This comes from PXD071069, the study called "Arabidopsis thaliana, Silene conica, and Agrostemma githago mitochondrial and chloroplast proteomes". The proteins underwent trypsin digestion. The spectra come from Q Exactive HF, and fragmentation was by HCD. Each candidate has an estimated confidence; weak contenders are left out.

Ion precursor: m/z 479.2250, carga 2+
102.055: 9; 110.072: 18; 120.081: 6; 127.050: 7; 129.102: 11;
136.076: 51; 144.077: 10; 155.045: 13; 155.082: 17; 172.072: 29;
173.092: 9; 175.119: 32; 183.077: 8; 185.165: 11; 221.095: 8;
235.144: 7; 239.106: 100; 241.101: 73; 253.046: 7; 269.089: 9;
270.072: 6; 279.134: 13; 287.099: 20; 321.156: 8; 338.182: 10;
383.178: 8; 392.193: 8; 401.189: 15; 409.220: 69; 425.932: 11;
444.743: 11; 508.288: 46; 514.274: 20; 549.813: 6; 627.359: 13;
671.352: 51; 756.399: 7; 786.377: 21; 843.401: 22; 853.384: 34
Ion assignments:
y3: 409.220
immonium Y: 136.076
y5: 671.352
y4: 508.288
y1: 175.119
b2: 172.072
y7: 843.401
y6: 786.377
b3: 287.099
b2-17: 155.045
a2: 144.077
y2: 338.182
b3-18: 269.089
y3-17: 392.193
y2-17: 321.156
b3-17: 270.072
Rank 1: NGDYVAYR
Posterior probability: 0.99
PTMs: none; Chemical formula: C42H60N12O14; Monoisotopic mass: 956.4352 Da; Error: +0.3 ppm; Matched intensity: 49%; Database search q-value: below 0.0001; Precursor neutral mass: 956.435 Da; Order taken from the database: none